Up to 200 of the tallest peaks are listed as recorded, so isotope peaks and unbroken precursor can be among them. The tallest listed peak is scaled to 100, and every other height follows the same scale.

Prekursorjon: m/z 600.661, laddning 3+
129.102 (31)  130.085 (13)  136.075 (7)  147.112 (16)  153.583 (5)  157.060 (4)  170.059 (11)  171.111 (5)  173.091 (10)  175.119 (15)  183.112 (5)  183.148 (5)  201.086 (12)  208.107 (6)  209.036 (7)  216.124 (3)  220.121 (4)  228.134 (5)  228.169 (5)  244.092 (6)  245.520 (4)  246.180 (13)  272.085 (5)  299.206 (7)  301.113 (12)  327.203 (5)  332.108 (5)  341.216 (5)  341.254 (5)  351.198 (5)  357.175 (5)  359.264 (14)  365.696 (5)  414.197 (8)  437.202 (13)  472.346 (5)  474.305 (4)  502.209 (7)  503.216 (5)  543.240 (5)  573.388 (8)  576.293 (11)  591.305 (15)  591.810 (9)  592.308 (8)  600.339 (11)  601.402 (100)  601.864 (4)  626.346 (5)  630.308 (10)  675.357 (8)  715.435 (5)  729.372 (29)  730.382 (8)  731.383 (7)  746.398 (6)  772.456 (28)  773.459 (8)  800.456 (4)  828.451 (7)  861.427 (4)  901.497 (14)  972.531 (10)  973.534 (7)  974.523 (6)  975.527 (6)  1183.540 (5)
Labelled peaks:
mz,ion
129.102,y1-H2O+
130.085,y1-NH3+
147.112,y1+
228.169,b2+
246.180,y2+
299.206,b3+
301.113,internal GDQ
332.108,internal SDE
341.254,y3-H2O+
357.175,internal DQI
359.264,y3+
414.197,internal GDQI
472.346,y4+
715.435,y6+
729.372,b7+
730.382,b7+ isotope
731.383,b7+ 2nd isotope
772.456,y7+
773.459,y7+ isotope
828.451,b8+
901.497,y8+
972.531,y9+
973.534,y9+ isotope
1183.540,b12-NH3+
Top hit: VKAVSDEVAEGDQILVK - 99%
PTMs: none
Formula: C78H134N20O28
Monoisotopic mass: 1798.9676 Da
Share of listed intensity explained: 41%
Cleavages seen: 11 of 16
From protein: Polyribonucleotide nucleotidyltransferase (pnp, A0A0K2GJQ2)
Residues: 657-673
Measured neutral mass: 1798.961 Da
Order not shown by the fragments: V1-K2, V4-E7, D12-Q13

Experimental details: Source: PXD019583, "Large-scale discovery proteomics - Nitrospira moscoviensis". Sample organism: Nitrospira moscoviensis. Recorded for this sample: run type: fraction series; strain: M-1; genome: NZ_CP011801.1; material: cells; medium: NOB mineral salts medium with nitrite; setting: membrane bioreactor, steady state; extract: soluble protein fraction, high pH reversed-phase fractionated; fraction: high pH fraction 8. Digested with trypsin. MS instrument: Q Exactive.